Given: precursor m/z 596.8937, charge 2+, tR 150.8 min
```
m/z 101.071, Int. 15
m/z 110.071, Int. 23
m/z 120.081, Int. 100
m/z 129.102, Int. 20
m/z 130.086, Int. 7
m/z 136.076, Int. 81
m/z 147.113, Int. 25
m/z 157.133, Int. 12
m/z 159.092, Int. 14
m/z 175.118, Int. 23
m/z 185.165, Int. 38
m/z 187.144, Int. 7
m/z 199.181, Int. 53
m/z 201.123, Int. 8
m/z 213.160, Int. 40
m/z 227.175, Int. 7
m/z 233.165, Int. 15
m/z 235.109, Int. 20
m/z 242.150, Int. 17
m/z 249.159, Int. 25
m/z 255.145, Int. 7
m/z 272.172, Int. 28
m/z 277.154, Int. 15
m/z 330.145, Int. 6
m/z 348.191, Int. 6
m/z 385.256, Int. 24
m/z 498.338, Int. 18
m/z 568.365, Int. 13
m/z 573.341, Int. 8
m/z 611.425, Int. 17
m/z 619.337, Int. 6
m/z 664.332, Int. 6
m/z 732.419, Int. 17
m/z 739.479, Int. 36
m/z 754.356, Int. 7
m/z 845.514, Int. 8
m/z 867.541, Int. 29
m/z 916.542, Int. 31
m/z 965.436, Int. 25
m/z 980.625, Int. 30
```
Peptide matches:
1. VLLQQLLLPR (prob. 0.99)
Modifications: none | Formula: C56H101N15O13 | Theoretical neutral mass: 1191.7703 Da | Precursor mass error: +2.1 ppm | Intensity explained: 34% | Cleavages seen: 8 of 9 | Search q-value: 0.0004 | Taxon: Homo sapiens | Neutral mass: 1191.773 Da
Interpreted peaks:
```
m/z 101.071, Int. 15 = immonium Q
m/z 110.071, Int. 23 = none
m/z 120.081, Int. 100 = none
m/z 129.102, Int. 20 = none
m/z 130.086, Int. 7 = none
m/z 136.076, Int. 81 = none
m/z 147.113, Int. 25 = none
m/z 157.133, Int. 12 = none
m/z 159.092, Int. 14 = none
m/z 175.118, Int. 23 = y1
m/z 185.165, Int. 38 = a2
m/z 187.144, Int. 7 = none
m/z 199.181, Int. 53 = none
m/z 201.123, Int. 8 = none
m/z 213.160, Int. 40 = b2
m/z 227.175, Int. 7 = none
m/z 233.165, Int. 15 = none
m/z 235.109, Int. 20 = none
m/z 242.150, Int. 17 = none
m/z 249.159, Int. 25 = none
m/z 255.145, Int. 7 = y2-NH3
m/z 272.172, Int. 28 = y2
m/z 277.154, Int. 15 = none
m/z 330.145, Int. 6 = none
m/z 348.191, Int. 6 = none
m/z 385.256, Int. 24 = y3
m/z 498.338, Int. 18 = y4
m/z 568.365, Int. 13 = none
m/z 573.341, Int. 8 = none
m/z 611.425, Int. 17 = y5
m/z 619.337, Int. 6 = none
m/z 664.332, Int. 6 = none
m/z 732.419, Int. 17 = none
m/z 739.479, Int. 36 = y6
m/z 754.356, Int. 7 = none
m/z 845.514, Int. 8 = none
m/z 867.541, Int. 29 = y7
m/z 916.542, Int. 31 = none
m/z 965.436, Int. 25 = none
m/z 980.625, Int. 30 = y8
```
Probably mixed in: YLALLETLTR/2 at m/z 596.85, with b2 277.154, b3 348.191, y5 619.337, y7 845.514, y8 916.542

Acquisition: Species of origin: Homo sapiens. Experimental condition: material: tumor tissue; clinical group: adamantinomatous craniopharyngioma. Digested with trypsin. Fragment spectra were generated by HCD and measured on Q Exactive Plus.